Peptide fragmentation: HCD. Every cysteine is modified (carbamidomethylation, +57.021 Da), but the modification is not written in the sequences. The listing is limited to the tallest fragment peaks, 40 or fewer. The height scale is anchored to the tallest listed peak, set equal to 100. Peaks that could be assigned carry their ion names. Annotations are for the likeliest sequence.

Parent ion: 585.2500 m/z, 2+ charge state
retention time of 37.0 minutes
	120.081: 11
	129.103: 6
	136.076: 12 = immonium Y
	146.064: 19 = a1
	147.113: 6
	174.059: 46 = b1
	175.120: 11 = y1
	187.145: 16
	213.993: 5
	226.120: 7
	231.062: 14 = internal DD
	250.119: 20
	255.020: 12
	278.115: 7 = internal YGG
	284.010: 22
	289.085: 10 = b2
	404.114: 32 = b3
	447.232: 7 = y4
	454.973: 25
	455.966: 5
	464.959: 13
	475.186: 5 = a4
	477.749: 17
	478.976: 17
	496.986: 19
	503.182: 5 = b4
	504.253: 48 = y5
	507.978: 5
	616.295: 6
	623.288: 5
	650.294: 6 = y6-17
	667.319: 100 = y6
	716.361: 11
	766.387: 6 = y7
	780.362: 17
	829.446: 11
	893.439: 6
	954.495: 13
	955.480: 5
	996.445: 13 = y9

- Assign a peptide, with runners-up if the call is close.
  (+42.01)-MDDVYGGTNR [almost certain, 99%]

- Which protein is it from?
  Cystathionine gamma-lyase (CTH, P32929), residues 110 to 119.